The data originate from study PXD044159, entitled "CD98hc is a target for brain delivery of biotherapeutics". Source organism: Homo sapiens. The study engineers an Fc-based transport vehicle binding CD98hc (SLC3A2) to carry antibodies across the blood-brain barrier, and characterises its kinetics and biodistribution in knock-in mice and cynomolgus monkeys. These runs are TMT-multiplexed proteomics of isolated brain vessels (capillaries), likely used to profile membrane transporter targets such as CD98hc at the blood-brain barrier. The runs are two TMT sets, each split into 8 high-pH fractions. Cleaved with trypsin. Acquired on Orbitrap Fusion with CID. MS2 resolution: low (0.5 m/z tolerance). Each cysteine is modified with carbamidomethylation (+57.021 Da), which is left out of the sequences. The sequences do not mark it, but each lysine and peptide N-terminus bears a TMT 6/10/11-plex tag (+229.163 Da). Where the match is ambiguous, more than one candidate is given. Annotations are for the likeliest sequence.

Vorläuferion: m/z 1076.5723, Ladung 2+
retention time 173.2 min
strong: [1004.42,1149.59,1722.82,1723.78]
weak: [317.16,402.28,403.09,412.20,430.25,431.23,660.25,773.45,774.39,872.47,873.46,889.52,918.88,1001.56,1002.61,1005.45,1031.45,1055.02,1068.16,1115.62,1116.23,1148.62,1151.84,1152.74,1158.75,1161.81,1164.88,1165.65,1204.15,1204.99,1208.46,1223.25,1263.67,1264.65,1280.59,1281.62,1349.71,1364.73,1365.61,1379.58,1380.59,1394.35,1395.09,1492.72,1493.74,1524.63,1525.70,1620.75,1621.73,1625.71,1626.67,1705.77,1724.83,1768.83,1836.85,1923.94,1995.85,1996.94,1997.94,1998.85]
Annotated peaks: 660.25 (y5), 773.45 (y6), 872.47 (y7), 1001.56 (y8), 1148.62 (y9), 1263.67 (y10), 1364.73 (y11), 1524.63 (y12), 1625.71 (y13), 1722.82 (y14), 317.16 (b1), 430.25 (b2), 889.52 (b6), 1004.42 (b7), 1280.59 (b9), 1379.58 (b10), 1492.72 (b11), 1620.75 (b12), 1705.77 (y14-NH3), 412.20 (b2-H2O), 402.28 (a2), 431.23 (b2 iso1), 774.39 (y6 iso1), 873.46 (y7 iso1), 1005.45 (b7 iso1), 1281.62 (b9 iso1)
Proposed sequence: SIPTCTDFEVIQFPLR - 99%
Modifications: only the fixed ones
Calculated monoisotopic mass: 2151.1237 Da
Precursor mass error: +2.9 ppm
Intensity explained: 38%
Protein match: SPARC-like protein 1 (SPARCL1, Q14515)
Residues: 511-526
Observed mass: 2151.130 Da
Order not shown by the fragments: F13-R16